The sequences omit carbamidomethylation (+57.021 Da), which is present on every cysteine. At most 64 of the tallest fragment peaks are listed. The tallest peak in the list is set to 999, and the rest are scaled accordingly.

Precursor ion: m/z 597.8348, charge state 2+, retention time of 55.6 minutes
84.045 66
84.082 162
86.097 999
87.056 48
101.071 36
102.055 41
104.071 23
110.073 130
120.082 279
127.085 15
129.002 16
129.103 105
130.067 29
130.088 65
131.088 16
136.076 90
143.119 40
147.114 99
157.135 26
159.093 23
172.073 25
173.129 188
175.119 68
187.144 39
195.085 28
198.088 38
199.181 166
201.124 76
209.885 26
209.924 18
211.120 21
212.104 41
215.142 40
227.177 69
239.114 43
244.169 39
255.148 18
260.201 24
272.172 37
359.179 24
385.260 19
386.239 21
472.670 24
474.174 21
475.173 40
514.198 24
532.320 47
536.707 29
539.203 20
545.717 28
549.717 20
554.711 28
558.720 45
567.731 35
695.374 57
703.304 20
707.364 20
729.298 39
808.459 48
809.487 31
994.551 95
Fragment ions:
immonium L/I: 86.10
immonium F: 120.08
a2: 173.13
y8: 994.55
immonium Y: 136.08
b2: 201.12
y1: 175.12
immonium E-H2O: 84.05
y5: 695.37
y6: 808.46
y4: 532.32
immonium E: 102.06
y2: 272.17
y3: 385.26
y2-NH3: 255.15
Best candidate: SLGELYFLPR
Match confidence: high
Modifications: none | Calculated mass: 1193.6445 Da | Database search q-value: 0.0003

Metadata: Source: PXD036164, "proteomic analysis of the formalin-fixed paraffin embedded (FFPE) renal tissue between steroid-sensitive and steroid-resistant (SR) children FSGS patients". The sample was taken from Homo sapiens. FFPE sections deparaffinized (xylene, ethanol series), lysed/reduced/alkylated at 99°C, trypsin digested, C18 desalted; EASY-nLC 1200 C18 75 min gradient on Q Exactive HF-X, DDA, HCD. The sample: material: kidney biopsy, formalin-fixed paraffin-embedded; clinical group: focal segmental glomerulosclerosis (children). The peptides result from digestion with trypsin. Ions fragmented via HCD.